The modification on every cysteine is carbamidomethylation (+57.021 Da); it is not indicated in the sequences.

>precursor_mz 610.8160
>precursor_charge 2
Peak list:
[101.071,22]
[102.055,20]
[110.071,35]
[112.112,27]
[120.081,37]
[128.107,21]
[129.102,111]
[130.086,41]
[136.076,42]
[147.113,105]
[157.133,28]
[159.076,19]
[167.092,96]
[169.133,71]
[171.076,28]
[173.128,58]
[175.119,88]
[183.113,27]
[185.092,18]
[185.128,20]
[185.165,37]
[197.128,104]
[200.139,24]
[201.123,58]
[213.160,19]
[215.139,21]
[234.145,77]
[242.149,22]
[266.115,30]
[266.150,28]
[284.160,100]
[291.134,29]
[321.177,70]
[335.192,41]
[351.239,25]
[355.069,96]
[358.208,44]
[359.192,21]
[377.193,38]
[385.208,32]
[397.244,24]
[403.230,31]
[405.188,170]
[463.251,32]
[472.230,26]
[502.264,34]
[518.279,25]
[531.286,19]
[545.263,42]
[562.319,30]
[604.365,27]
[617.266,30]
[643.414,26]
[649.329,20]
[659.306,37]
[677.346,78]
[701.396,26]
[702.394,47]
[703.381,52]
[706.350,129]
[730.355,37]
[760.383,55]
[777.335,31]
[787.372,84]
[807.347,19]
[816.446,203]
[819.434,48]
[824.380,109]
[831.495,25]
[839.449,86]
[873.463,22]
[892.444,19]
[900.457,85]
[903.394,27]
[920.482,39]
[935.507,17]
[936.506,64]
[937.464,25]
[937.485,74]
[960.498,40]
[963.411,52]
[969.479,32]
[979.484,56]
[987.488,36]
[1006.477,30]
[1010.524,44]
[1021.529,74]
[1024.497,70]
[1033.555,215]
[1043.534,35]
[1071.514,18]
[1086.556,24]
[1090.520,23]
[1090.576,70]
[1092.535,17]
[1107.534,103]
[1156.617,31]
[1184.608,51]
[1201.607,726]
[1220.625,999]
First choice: [Delta:H(2)C(2)]-IGSLM[Oxidation]DVQTSK - uncertain, 50%; or anything else - uncertain, 50%
Neutral mass: 1219.617 Da
Ion assignments: {"y1": 147.113, "y2": 234.145, "y3": 335.192, "y4": 463.251, "y5": 562.319, "y6": 677.346, "y7": 824.380, "y8": 937.464, "y9": 1024.497, "b2": 197.128, "b3": 284.160, "b4": 397.244, "b6": 659.306, "b9": 987.488, "y1-18": 129.102, "y1-17": 130.086, "y7-64": 760.383, "y7-17": 807.347, "y8-64": 873.463, "y9-64": 960.498, "y9-18": 1006.477, "b3-18": 266.150, "a1": 112.112, "a2": 169.133, "p": 1220.625, "imm Q": 101.071}

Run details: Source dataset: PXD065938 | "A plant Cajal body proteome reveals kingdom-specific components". The biological source of the sample is Nicotiana benthamiana. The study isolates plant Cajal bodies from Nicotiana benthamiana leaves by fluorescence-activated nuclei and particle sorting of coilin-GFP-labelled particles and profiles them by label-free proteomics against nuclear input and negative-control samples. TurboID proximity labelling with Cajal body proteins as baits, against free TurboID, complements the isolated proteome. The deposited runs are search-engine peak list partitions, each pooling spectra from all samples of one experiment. Sample details: material: leaf nuclear fractions and isolated Cajal bodies; extract: fluorescence-activated sorted nuclei and particles, crosslink reversed; method: label-free, Orbitrap Exploris 480, top20 HCD; pooled peak list. The proteins underwent trypsin digestion. These are deconvoluted peaks, so an ion of higher charge, the precursor included, can appear at its 1+ m/z.